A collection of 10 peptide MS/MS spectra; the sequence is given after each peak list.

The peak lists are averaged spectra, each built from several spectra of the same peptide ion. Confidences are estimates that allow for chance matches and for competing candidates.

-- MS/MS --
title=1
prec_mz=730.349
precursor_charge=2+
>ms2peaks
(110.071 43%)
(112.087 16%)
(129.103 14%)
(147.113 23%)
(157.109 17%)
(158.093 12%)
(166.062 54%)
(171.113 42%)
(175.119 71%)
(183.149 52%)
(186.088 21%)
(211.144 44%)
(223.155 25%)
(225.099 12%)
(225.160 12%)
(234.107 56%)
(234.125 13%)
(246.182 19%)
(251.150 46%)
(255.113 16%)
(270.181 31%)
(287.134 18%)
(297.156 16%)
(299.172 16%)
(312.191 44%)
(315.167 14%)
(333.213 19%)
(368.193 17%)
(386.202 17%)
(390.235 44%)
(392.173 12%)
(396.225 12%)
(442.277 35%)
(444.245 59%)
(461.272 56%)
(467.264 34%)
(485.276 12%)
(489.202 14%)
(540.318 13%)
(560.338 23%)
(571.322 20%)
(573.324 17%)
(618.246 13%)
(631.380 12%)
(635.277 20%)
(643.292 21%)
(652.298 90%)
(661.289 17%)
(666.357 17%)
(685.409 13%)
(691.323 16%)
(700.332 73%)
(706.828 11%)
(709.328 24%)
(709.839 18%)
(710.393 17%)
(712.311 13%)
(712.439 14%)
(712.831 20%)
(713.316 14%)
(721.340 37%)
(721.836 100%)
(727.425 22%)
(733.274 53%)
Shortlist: {"IHSEEDERPIGR plus a sodium ion in place of a proton (+21.982 Da), site not determined": "90%"}
Fragment ions: 175.12 -> y1+ | 442.28 -> y4+ | 727.43 -> y6+ | 251.15 -> b2+ | 618.25 -> b5+ | 733.27 -> b6+ | 643.29 -> b11++ | 157.11 -> y1-H2O+ | 158.09 -> y1-NH3+ | 710.39 -> y6-NH3+ | 223.16 -> a2+ | 721.34 -> precursor-H2O++ | 721.84 -> precursor-NH3++ | 110.07 -> Imm-H | 112.09 -> Imm-R-NH3

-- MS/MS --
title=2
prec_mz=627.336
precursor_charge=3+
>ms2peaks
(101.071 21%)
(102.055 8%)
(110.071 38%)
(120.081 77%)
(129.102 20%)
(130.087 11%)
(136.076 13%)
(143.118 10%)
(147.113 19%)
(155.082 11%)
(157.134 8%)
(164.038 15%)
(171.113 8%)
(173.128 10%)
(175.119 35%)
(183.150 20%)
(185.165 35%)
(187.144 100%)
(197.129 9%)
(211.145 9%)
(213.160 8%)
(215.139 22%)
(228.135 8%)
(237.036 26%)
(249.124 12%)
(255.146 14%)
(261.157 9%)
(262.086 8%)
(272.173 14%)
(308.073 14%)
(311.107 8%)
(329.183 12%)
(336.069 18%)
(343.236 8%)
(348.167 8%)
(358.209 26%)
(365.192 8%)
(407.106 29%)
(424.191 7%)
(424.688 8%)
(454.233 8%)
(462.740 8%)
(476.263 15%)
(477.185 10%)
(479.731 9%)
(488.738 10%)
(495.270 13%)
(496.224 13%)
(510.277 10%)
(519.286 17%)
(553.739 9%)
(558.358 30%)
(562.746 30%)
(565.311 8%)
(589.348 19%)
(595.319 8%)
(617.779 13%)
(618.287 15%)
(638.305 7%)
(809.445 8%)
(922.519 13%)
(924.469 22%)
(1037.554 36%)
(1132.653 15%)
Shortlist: {"VLC(hex)AAQPLSIQVHPNK": "90%"}
Intensity explained: 21% | Bond coverage: 7 of 15 | Stretches of unproven order: V1-L2, C3-Q6, P7-L8, S9-V12
Fragment ions: 147.11 -> y1+ | 261.16 -> y2+ | 358.21 -> y3+ | 495.27 -> y4+ | 922.52 -> y8+ | 1132.65 -> y10+ | 213.16 -> b2+ | 129.10 -> y1-H2O+ | 130.09 -> y1-NH3+ | 185.17 -> a2+ | 101.07 -> Imm-Q | 110.07 -> Imm-H

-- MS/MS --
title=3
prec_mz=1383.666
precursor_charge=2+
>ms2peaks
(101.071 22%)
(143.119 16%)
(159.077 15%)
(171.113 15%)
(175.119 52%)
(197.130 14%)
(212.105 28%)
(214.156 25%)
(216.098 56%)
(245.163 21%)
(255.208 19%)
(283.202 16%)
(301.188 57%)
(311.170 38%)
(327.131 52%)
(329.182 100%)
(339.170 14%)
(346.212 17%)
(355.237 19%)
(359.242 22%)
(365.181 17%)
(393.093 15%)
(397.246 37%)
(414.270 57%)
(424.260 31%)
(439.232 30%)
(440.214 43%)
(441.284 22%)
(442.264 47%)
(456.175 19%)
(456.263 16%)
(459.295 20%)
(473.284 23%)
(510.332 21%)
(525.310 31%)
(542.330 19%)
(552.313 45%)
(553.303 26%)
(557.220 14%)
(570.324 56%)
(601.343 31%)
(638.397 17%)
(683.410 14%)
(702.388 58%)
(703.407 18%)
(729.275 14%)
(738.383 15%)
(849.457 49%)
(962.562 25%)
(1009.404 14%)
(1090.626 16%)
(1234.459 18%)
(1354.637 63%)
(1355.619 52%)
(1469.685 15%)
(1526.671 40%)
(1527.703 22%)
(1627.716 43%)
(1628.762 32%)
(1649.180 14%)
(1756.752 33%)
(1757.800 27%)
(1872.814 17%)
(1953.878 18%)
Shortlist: {"LTGGLQLPNDETGDC(hex)QLFTQNLAR": "99%"}
Intensity explained: 61% | Bond coverage: 14 of 23 | Stretches of unproven order: L1-G4, P8-N9, G13-L17, L22-A23
Fragment ions: 175.12 -> y1+ | 359.24 -> y3+ | 473.28 -> y4+ | 601.34 -> y5+ | 702.39 -> y6+ | 849.46 -> y7+ | 1527.70 -> y12+ | 1628.76 -> y13+ | 1757.80 -> y14+ | 1872.81 -> y15+ | 329.18 -> b4+ | 442.26 -> b5+ | 570.32 -> b6+ | 683.41 -> b7+ | 456.26 -> y4-NH3+ | 197.13 -> b2-H2O+ | 311.17 -> b4-H2O+ | 424.26 -> b5-H2O+ | 552.31 -> b6-H2O+ | 553.30 -> b6-NH3+ | 301.19 -> a4+ | 414.27 -> a5+ | 542.33 -> a6+ | 143.12 -> internal GL-CO | 159.08 -> internal TG | 171.11 -> internal GL | 212.11 -> internal PN | 216.10 -> internal TGG | 327.13 -> internal PND | 355.24 -> internal LQL | 440.21 -> internal LPND | 456.18 -> internal PNDE | 557.22 -> internal PNDET | 101.07 -> Imm-Q

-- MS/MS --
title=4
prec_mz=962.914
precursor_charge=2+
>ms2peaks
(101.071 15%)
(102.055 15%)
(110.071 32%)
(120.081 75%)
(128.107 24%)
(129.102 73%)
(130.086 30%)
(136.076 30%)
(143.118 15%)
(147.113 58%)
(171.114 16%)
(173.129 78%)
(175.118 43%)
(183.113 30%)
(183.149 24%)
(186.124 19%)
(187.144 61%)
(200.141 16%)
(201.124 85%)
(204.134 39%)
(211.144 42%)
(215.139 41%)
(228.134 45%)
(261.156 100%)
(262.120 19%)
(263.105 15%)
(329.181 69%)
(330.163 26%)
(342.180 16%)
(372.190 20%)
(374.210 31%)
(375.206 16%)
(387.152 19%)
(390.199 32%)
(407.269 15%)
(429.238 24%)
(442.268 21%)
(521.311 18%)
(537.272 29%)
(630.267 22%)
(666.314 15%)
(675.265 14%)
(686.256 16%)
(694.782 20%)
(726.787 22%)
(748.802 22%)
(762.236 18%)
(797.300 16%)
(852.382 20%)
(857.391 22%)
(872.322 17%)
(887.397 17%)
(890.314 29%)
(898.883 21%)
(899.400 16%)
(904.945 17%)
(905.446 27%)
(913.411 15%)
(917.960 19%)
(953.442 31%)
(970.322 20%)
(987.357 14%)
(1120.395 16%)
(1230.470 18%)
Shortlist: {"VTIDFTGSVDGEEFEGGK with a potassium ion in place of a proton (+37.956 Da) (unlocalised)": "99%"}
Fragment ions: 147.11 -> y1+ | 204.13 -> y2+ | 261.16 -> y3+ | 390.20 -> y4+ | 537.27 -> y5+ | 666.31 -> y6+ | 890.31 -> y8+ | 675.27 -> y13++ | 748.80 -> y14++ | 201.12 -> b2+ | 429.24 -> b4+ | 129.10 -> y1-H2O+ | 130.09 -> y1-NH3+ | 186.12 -> y2-H2O+ | 372.19 -> y4-H2O+ | 872.32 -> y8-H2O+ | 987.36 -> y9-H2O+ | 1230.47 -> y12-H2O+ | 797.30 -> y15-H2O++ | 183.11 -> b2-H2O+ | 173.13 -> a2+ | 187.14 -> internal TI-CO | 215.14 -> internal TI | 263.11 -> internal DF | 330.16 -> internal TID | 102.06 -> Imm-E | 120.08 -> Imm-F

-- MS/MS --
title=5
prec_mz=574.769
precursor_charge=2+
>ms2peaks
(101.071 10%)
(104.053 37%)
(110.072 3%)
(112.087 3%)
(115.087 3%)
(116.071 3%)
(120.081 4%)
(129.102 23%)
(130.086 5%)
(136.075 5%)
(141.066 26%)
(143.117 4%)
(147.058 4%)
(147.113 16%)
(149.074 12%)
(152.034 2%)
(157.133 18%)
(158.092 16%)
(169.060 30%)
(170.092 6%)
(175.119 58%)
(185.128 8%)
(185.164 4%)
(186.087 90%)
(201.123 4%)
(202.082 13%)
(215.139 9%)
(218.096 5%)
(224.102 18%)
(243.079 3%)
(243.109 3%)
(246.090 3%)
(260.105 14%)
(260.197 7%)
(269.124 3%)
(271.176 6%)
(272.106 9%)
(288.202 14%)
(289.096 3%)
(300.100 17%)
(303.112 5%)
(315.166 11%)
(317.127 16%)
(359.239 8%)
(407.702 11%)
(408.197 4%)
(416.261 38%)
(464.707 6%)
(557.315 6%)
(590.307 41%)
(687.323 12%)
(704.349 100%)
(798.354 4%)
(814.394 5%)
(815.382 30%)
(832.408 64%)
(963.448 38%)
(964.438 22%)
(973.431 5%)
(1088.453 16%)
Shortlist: {"ANMQNC(pam)GALR": "99%"}
Intensity explained: 74% | Bond coverage: 8 of 9 | Stretches of unproven order: A1-N2
Fragment ions: 175.12 -> y1+ | 288.20 -> y2+ | 359.24 -> y3+ | 416.26 -> y4+ | 590.31 -> y5+ | 704.35 -> y6+ | 832.41 -> y7+ | 963.45 -> y8+ | 186.09 -> b2+ | 317.13 -> b3+ | 271.18 -> y2-NH3+ | 687.32 -> y6-NH3+ | 815.38 -> y7-NH3+ | 408.20 -> y7-NH3++ | 169.06 -> b2-NH3+ | 300.10 -> b3-NH3+ | 158.09 -> a2+ | 157.13 -> internal AL-CO | 185.13 -> internal AL | 218.10 -> internal NM-CO | 243.11 -> internal QN | 246.09 -> internal NM | 260.11 -> internal MQ | 289.10 -> internal NC(pam) | 303.11 -> internal C(pam)GA | 101.07 -> Imm-Q | 104.05 -> Imm-M | 112.09 -> Imm-R-NH3 | 964.44 -> y8+ isotope

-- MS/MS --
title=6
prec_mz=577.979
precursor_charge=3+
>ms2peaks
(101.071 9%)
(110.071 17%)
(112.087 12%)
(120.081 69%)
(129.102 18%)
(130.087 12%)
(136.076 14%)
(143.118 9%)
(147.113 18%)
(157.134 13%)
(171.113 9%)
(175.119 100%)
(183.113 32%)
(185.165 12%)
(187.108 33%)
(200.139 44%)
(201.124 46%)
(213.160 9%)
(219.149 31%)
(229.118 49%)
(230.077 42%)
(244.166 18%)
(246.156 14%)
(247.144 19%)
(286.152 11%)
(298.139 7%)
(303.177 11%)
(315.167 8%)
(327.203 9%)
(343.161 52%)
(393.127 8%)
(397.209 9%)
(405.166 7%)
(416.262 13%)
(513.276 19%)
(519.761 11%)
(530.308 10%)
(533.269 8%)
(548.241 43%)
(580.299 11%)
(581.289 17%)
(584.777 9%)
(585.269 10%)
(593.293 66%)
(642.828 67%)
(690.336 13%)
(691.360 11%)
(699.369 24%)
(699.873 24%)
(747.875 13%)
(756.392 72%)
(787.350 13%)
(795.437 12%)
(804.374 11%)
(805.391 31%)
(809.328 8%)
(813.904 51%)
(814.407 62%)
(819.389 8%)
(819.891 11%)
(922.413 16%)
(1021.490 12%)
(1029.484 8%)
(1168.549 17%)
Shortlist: {"LDNLVFIINC(cam)NLQR": "99%"}
Intensity explained: 31% | Bond coverage: 8 of 13 | Stretches of unproven order: L1-D2, L4-I8
Fragment ions: 175.12 -> y1+ | 303.18 -> y2+ | 416.26 -> y3+ | 530.31 -> y4+ | 690.34 -> y5+ | 804.37 -> y6+ | 229.12 -> b2+ | 343.16 -> b3+ | 286.15 -> y2-NH3+ | 513.28 -> y4-NH3+ | 787.35 -> y6-NH3+ | 201.12 -> a2+ | 315.17 -> a3+ | 327.20 -> internal NLV | 101.07 -> Imm-Q | 112.09 -> Imm-R-NH3 | 120.08 -> Imm-F

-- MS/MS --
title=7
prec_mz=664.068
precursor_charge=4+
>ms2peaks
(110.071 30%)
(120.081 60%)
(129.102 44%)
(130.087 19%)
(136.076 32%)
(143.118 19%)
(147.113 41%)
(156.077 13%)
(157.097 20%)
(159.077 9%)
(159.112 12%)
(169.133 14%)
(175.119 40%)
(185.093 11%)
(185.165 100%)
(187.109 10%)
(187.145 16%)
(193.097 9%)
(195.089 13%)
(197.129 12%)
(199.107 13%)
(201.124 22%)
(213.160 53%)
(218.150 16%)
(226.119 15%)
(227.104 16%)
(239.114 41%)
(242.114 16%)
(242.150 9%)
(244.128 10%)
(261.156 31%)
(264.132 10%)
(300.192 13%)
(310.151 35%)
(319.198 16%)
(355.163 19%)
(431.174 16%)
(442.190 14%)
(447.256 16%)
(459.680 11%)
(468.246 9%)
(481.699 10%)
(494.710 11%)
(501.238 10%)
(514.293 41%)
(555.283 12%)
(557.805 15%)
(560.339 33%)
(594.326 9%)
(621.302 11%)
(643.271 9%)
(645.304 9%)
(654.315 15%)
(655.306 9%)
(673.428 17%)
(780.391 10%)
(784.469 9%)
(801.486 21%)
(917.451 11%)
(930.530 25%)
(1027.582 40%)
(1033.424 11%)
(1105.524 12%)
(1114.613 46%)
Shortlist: {"THAPVDFDTAVASTITSHDAGYINK plus a sodium ion in place of a proton (+21.982 Da), site not determined": "90%"}
Fragment ions: 147.11 -> y1+ | 261.16 -> y2+ | 594.33 -> y5+ | 780.39 -> y7+ | 917.45 -> y8+ | 1105.52 -> y10+ | 239.11 -> b2+ | 310.15 -> b3+ | 621.30 -> b6+ | 129.10 -> y1-H2O+ | 130.09 -> y1-NH3+ | 244.13 -> y2-NH3+ | 494.71 -> b9-H2O++ | 242.15 -> internal AVA | 110.07 -> Imm-H | 120.08 -> Imm-F | 136.08 -> Imm-Y

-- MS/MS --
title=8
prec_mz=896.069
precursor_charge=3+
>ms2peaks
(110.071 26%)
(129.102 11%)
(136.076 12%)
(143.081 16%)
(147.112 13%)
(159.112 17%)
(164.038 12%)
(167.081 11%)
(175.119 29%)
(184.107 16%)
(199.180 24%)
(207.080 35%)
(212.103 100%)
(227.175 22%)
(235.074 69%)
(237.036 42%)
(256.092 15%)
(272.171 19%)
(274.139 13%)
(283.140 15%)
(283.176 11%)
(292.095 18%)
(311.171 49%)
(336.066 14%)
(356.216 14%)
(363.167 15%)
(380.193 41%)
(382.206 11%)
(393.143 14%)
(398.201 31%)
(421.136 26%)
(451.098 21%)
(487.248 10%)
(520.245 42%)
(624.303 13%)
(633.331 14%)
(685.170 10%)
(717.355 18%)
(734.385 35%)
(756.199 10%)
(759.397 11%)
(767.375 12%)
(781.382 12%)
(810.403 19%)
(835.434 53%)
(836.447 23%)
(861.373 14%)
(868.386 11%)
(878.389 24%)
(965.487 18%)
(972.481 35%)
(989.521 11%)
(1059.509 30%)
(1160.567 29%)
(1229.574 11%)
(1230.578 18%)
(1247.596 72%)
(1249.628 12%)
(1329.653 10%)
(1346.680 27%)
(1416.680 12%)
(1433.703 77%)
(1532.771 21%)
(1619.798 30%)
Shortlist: {"M(ox)SGEC(hex)APNVSVSVSTSHTTISGGGSR": "99%"}
Intensity explained: 69% | Bond coverage: 17 of 25 | Stretches of unproven order: M1-S2, C5-A6, P7-V9, S21-S25
Fragment ions: 175.12 -> y1+ | 520.25 -> y6+ | 633.33 -> y7+ | 734.39 -> y8+ | 835.43 -> y9+ | 972.48 -> y10+ | 1059.51 -> y11+ | 1160.57 -> y12+ | 1247.60 -> y13+ | 624.30 -> y13++ | 1346.68 -> y14+ | 1433.70 -> y15+ | 717.36 -> y15++ | 1532.77 -> y16+ | 1619.80 -> y17+ | 810.40 -> y17++ | 965.49 -> y20++ | 235.07 -> b2+ | 292.10 -> b3+ | 421.14 -> b4+ | 1229.57 -> y13-H2O+ | 1230.58 -> y13-NH3+ | 1329.65 -> y14-NH3+ | 1416.68 -> y15-NH3+ | 207.08 -> a2+ | 393.14 -> a4+ | 184.11 -> internal PN-CO | 212.10 -> internal PN | 274.14 -> internal SVS | 283.14 -> internal APN | 311.17 -> internal PNV | 382.21 -> internal APNV | 398.20 -> internal PNVS | 110.07 -> Imm-H | 836.45 -> y9+ isotope

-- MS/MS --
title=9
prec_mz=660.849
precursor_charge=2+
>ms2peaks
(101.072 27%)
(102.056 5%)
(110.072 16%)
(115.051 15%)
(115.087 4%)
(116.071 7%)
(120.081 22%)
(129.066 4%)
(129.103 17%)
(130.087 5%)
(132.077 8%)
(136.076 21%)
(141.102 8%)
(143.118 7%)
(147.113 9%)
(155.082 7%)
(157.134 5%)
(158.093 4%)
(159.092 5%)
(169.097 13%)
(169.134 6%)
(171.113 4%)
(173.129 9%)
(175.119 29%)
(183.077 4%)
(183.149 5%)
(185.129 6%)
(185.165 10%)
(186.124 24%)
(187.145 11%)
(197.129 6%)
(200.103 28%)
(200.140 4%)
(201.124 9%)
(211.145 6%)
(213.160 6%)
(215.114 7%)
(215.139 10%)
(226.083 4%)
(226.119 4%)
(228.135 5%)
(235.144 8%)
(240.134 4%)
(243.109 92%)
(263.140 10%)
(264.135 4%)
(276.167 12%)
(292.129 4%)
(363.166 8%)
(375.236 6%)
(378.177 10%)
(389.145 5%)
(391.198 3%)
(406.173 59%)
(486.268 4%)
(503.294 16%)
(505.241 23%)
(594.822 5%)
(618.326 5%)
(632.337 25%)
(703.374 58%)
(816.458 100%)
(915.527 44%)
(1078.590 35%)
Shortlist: {"(carb)-AQYVLAEQVTR": "99%"}
Intensity explained: 74% | Bond coverage: 10 of 10 | Stretches of unproven order: none
Fragment ions: 175.12 -> y1+ | 276.17 -> y2+ | 375.24 -> y3+ | 503.29 -> y4+ | 632.34 -> y5+ | 703.37 -> y6+ | 816.46 -> y7+ | 915.53 -> y8+ | 1078.59 -> y9+ | 115.05 -> b1+ | 243.11 -> b2+ | 406.17 -> b3+ | 505.24 -> b4+ | 618.33 -> b5+ | 158.09 -> y1-NH3+ | 486.27 -> y4-NH3+ | 594.82 -> y10-H2O++ | 226.08 -> b2-NH3+ | 389.15 -> b3-NH3+ | 215.11 -> a2+ | 378.18 -> a3+ | 157.13 -> internal LA-CO | 173.13 -> internal VT-CO | 185.13 -> internal LA | 185.17 -> internal VL-CO | 200.14 -> internal QV-CO | 201.12 -> internal VT | 213.16 -> internal VL | 228.14 -> internal QV | 235.14 -> internal YV-CO | 263.14 -> internal YV | 264.14 -> internal QY-CO | 292.13 -> internal QY | 391.20 -> internal QYV | 101.07 -> Imm-Q | 102.06 -> Imm-E | 136.08 -> Imm-Y

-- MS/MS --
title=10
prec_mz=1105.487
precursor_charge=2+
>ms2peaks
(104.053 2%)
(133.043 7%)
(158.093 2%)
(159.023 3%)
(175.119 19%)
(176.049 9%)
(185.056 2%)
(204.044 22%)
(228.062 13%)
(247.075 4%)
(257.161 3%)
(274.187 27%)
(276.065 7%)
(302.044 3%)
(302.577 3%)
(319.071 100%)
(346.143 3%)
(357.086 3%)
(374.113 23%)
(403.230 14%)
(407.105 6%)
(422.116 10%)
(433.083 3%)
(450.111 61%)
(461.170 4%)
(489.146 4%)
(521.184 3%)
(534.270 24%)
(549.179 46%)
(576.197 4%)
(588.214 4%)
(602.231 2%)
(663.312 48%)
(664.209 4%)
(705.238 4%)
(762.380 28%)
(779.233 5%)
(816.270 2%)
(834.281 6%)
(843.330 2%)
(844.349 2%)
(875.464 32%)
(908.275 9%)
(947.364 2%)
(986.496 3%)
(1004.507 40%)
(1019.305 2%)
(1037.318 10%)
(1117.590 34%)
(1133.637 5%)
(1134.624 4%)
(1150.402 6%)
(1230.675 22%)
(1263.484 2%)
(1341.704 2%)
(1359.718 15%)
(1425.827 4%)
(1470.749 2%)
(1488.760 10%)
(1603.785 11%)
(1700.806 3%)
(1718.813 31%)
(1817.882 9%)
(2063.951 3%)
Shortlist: {"(carb)-CDMVDDEELLELVEMEVR": "99%"}
Intensity explained: 53% | Bond coverage: 16 of 17 | Stretches of unproven order: D2-M3
Fragment ions: 175.12 -> y1+ | 274.19 -> y2+ | 403.23 -> y3+ | 534.27 -> y4+ | 663.31 -> y5+ | 762.38 -> y6+ | 875.46 -> y7+ | 1004.51 -> y8+ | 1117.59 -> y9+ | 1230.68 -> y10+ | 1359.72 -> y11+ | 1488.76 -> y12+ | 1603.79 -> y13+ | 1718.81 -> y14+ | 1817.88 -> y15+ | 2063.95 -> y17+ | 158.09 -> y1-NH3+ | 257.16 -> y2-NH3+ | 986.50 -> y8-H2O+ | 1341.70 -> y11-H2O+ | 1470.75 -> y12-H2O+ | 1700.81 -> y14-H2O+ | 247.08 -> internal DM | 346.14 -> internal DMV | 374.11 -> internal DEE | 461.17 -> internal DMVD | 489.15 -> internal DDEE | 104.05 -> Imm-M

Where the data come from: The sample was taken from Escherichia coli. Fragmentation technique: HCD.